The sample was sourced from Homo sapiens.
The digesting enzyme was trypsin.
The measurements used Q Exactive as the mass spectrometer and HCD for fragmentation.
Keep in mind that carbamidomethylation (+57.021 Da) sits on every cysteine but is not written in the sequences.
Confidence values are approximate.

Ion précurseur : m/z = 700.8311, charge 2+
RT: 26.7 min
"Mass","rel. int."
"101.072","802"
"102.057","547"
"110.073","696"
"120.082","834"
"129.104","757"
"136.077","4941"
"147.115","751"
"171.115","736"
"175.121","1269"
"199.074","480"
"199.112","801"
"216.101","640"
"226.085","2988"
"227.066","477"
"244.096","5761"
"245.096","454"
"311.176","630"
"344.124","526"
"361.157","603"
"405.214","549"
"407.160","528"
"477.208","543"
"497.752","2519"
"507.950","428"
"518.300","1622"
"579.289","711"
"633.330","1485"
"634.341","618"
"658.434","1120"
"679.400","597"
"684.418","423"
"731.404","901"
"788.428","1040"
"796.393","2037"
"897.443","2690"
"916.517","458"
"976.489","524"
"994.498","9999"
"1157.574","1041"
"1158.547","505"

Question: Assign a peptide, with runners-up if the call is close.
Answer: ENYPTYDLTER
How sure: confident

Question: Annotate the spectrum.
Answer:
mz,ion
994.498,y8
244.096,b2
136.077,imm(Y)
226.085,b2-H2O
897.443,y7
497.752,y8^2+
796.393,y6
518.300,y4
633.330,y5
175.121,y1
199.112,PT internal
171.115,PT-CO internal
579.289,y9^2+
216.101,a2
405.214,y3
102.057,a1
407.160,b3
976.489,y8-H2O
227.066,b2-NH3

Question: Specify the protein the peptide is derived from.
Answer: Protein DEK (DEK, P35659), residues 352 to 362.

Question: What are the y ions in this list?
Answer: y1, y3, y4, y5, y6, y7, y8 and y9.

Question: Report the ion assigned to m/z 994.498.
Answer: At m/z 994.498 the ion is y8, which denotes the last 8 residues (PTYDLTER), charge 1+.